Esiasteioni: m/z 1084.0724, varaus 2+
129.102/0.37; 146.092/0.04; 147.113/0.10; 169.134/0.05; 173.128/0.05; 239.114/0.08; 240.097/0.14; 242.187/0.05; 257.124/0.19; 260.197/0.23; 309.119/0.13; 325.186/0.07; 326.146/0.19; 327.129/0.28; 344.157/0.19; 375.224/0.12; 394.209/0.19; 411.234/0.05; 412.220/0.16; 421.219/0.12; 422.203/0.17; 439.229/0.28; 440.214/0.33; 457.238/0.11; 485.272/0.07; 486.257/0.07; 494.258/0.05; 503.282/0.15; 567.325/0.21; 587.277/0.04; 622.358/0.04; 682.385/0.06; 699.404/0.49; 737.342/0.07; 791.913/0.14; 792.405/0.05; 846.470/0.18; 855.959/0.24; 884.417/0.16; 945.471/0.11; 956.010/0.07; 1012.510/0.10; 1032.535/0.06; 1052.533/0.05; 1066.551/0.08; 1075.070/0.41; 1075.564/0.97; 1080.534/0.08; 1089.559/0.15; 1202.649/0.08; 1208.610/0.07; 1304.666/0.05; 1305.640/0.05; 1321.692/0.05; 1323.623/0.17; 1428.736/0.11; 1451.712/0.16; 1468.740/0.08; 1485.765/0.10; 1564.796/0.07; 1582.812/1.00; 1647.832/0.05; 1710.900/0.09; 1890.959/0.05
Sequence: QQSIKPGPELGGEFPVQDLK
P(correct): 0.99
Chemical formula: C97H155N25O31
Monoisotopic mass: 2166.1321 Da
Explained intensity: 79%
Ion assignments: y1-H2O (129.10) | y1 (147.11) | b2-H2O (239.11) | b2-NH3 (240.10) | y2-H2O (242.19) | b2 (257.12) | y2 (260.20) | internal PVQ (325.19) | b3-H2O (326.15) | b3-NH3 (327.13) | b3 (344.16) | y3 (375.22) | b4-H2O (439.23) | b4-NH3 (440.21) | b4 (457.24) | y4-H2O (485.27) | y4-NH3 (486.26) | internal PGPEL (494.26) | y4 (503.28) | b5-H2O (567.33) | b6 (682.39) | y6 (699.40) | y15++ (791.91) | y7 (846.47) | y16++ (855.96) | b18-H2O++ (945.47) | y18++ (956.01) | y9 (1032.54) | precursor-H2O++ (1075.07) | precursor-NH3++ (1075.56) | y10 (1089.56) | y11 (1202.65) | y13 (1428.74) | b14-NH3 (1451.71) | b14 (1468.74) | y14 (1485.77) | y15-H2O (1564.80) | y15 (1582.81) | b16-NH3 (1647.83) | y16 (1710.90)

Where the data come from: Precursor fragmentation: HCD. The sample consists of synthetic peptides.